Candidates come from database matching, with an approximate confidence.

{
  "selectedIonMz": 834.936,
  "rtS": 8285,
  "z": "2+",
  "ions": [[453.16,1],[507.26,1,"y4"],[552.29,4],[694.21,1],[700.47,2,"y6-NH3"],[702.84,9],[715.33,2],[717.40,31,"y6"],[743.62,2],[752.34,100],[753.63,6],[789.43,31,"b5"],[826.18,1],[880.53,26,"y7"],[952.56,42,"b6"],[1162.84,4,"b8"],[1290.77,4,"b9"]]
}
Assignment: [TMT6plex]-AC[Carbamidomethyl]QTVYPLQNVF 90%
Calculated monoisotopic mass: 1667.8544 Da
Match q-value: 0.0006
Source protein: Small ribosomal subunit protein eS1 (PAPYR_7899, A0ABQ9YMN6)
Position in protein: 201-212
Precursor neutral mass: 1667.857 Da
Order not fixed by the main ion series: A1-V5, P7-L8, N10-F12

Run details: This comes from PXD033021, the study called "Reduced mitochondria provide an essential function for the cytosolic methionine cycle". Origin (species): Paratrimastix pyriformis. Cleavage enzyme: trypsin. Mass spectrometer Orbitrap Fusion, fragmentation CID. MS2 resolution: low (0.5 m/z tolerance).